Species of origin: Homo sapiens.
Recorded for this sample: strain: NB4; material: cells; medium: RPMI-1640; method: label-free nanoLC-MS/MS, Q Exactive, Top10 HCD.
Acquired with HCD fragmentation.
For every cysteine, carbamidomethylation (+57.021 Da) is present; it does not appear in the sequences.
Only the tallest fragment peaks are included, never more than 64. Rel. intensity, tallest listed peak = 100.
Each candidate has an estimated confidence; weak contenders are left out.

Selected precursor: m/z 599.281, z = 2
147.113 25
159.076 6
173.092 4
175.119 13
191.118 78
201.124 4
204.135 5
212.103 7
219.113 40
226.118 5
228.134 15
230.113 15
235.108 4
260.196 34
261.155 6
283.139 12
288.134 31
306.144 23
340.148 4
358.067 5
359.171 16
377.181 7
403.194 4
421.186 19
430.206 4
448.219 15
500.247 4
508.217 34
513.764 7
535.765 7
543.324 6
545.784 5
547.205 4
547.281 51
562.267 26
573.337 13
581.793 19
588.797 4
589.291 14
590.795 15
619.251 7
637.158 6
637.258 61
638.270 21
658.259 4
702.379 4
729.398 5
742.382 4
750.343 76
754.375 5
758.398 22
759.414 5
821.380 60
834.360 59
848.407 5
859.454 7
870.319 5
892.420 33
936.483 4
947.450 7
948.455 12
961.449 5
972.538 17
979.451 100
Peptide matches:
1. AFSAAIESCNK (99%)
Mods: only the fixed ones
Formula: C50H80N14O18S
Bonds covered: 9 of 10
From protein: Peptidyl-prolyl cis-trans isomerase FKBP4 (FKBP4, Q02790)
Location: 334-344
Protein's organism: Homo sapiens
Observed mass: 1196.547 Da
Stretches of unproven order: A1-F2
What each peak is:
147.113 25 y1
159.076 6 internal SA
173.092 4 ?
175.119 13 ?
191.118 78 a2
201.124 4 ?
204.135 5 ?
212.103 7 internal SAA-H2O
219.113 40 b2
226.118 5 ?
228.134 15 ?
230.113 15 internal SAA
235.108 4 internal FS
260.196 34 ?
261.155 6 y2
283.139 12 ?
288.134 31 b3-H2O
306.144 23 b3
340.148 4 ?
358.067 5 ?
359.171 16 b4-H2O
377.181 7 b4
403.194 4 ?
421.186 19 y3
430.206 4 b5-H2O
448.219 15 b5
500.247 4 ?
508.217 34 y4
513.764 7 ?
535.765 7 ?
543.324 6 ?
545.784 5 ?
547.205 4 ?
547.281 51 ?
562.267 26 ?
573.337 13 ?
581.793 19 ?
588.797 4 ?
589.291 14 ?
590.795 15 ?
619.251 7 y5-H2O
637.158 6 ?
637.258 61 y5
638.270 21 ?
658.259 4 ?
702.379 4 ?
729.398 5 ?
742.382 4 ?
750.343 76 y6
754.375 5 ?
758.398 22 ?
759.414 5 ?
821.380 60 y7
834.360 59 ?
848.407 5 ?
859.454 7 ?
870.319 5 ?
892.420 33 y8
936.483 4 ?
947.450 7 ?
948.455 12 ?
961.449 5 ?
972.538 17 ?
979.451 100 y9